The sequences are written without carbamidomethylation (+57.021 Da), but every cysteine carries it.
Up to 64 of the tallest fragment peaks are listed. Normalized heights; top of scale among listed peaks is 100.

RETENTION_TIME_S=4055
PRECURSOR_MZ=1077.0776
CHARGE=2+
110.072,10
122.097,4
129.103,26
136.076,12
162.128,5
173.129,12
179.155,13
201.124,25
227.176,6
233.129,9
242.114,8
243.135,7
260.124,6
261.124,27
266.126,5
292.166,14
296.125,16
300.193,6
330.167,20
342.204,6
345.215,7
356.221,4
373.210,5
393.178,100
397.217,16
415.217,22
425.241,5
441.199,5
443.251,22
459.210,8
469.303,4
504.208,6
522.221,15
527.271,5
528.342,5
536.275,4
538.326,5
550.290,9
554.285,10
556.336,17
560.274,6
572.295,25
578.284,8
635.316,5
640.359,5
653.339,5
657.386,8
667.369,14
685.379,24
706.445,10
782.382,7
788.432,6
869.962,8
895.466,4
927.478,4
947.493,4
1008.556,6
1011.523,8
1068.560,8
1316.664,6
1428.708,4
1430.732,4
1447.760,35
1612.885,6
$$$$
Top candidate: SIVDYKPNLDLLEQQHQL
Conf.: 0.99
Elemental formula: C96H153N25O31; Calculated mass: 2152.1164 Da; Matched intensity: 33%; Cleavages seen: 12 of 17; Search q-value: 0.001; Protein match: Alpha-actinin-4 (ACTN4, O43707); Location: 696-713; Protein's organism: Homo sapiens; Peptide ends: one end was not made by the enzyme
Assigned peaks: 110.072: Imm-H; 136.076: Imm-Y; 173.129: a2; 201.124: b2; 243.135: y2-NH3; 300.193: b3; 342.204: LDL internal; 356.221: LLE internal; 397.217: y3; 415.217: b4; 550.290: a5; 560.274: b5-H2O; 578.284: b5; 653.339: y5; 782.382: y6; 788.432: y13 2+; 869.962: y14 2+; 895.466: y7; 927.478: y15 2+; 947.493: b16 2+; 1008.556: y8; 1011.523: b17 2+; 1068.560: precursor-NH3 2+; 1430.732: y12-NH3; 1447.760: y12

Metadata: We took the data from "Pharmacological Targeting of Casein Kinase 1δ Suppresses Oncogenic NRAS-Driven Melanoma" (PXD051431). Species of origin: Homo sapiens. Conditions of this sample: strain: SK-MEL-103; material: cells; treatment: bait: FLAG-S-NRAS Q61R; extract: tandem affinity purification (anti-FLAG then S-protein). Proteolysis: trypsin. Data were collected with HCD fragmentation on Q Exactive.